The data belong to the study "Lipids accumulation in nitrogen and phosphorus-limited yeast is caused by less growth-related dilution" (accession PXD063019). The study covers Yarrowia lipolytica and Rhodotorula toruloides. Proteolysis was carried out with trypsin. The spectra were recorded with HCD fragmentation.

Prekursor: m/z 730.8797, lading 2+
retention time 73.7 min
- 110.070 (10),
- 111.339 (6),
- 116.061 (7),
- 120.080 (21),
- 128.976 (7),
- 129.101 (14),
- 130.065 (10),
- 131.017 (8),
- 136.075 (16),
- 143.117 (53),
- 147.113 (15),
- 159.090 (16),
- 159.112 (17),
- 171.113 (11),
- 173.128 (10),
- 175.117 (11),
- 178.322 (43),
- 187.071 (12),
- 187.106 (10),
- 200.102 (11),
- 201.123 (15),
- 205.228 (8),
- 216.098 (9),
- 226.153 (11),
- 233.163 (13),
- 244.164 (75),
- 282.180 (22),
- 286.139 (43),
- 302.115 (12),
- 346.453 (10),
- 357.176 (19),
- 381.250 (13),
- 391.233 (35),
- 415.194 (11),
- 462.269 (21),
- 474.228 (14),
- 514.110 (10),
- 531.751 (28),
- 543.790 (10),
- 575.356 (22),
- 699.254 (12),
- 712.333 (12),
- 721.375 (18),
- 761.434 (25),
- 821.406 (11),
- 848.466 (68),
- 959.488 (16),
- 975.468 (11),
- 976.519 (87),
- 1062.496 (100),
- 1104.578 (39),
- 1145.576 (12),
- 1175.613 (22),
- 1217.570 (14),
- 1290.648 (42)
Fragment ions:
y_1 +K 147.11
y_2 +P 244.16
y_3 +F 391.23
y_4 +A 462.27
y_5 +L 575.36
y_6 +W 761.43
y_7 +S 848.47
y_8 +Q 976.52
y_9 +Q 1104.58
y_10 +A 1175.61
y_11 +D 1290.65
b_2 +GI 171.11
b_3 +D 286.14
b_4 +A 357.18
y_1-H2O 129.10
y_2-H2O 226.15
y_8-NH3 959.49
y_9-H2O^2+ 543.79
a_2 143.12
int DA 187.07
int AQ 200.10
int QS 216.10
int AQQS 415.19
imm(F) 120.08
imm(W) 159.09
Call: GIDAQQSWLAFPK
Chance of being right: 0.99
Elemental formula: C68H101N17O19
Intensity explained: 59%
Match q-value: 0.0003
Precursor neutral mass: 1459.745 Da
Cleavage: one end was not made by the enzyme
Residues the ladder does not order: G1-I2